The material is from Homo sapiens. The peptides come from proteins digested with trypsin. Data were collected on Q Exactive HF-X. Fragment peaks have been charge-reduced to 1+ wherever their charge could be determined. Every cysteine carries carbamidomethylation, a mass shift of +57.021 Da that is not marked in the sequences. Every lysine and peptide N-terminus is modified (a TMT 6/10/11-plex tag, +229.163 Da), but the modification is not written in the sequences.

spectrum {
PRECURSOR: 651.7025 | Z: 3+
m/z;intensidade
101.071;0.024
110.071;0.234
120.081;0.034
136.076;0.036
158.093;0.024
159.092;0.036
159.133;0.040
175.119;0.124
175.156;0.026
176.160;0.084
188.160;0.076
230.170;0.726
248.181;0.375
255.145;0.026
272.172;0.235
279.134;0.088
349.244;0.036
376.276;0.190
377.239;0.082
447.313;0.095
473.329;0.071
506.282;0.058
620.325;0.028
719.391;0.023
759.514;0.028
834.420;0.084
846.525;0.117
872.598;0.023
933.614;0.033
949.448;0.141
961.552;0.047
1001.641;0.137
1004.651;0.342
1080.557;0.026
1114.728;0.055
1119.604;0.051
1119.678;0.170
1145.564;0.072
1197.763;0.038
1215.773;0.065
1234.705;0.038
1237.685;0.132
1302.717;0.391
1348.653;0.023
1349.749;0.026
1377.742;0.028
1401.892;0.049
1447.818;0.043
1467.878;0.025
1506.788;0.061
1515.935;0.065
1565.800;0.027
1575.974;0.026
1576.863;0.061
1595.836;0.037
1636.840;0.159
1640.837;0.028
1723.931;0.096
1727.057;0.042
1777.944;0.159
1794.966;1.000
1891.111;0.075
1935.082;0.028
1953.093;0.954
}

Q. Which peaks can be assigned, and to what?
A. imm. F (120.081), tag ion (230.170), a1 (349.244), y1 (376.276), b1 (377.239), y2 (447.313), b2 (506.282), b3 (620.325), b4 (719.391), b5 (834.420), y4 (933.614), b6 (949.448), y5 (1004.651), y6 (1119.678), y7 (1234.705), a8 (1349.749), b8 (1377.742), y9 (1447.818), b9 (1506.788), y10 (1576.863), prec (1953.093)

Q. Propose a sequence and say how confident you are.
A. FENVDDAKEAK - near certain, 99%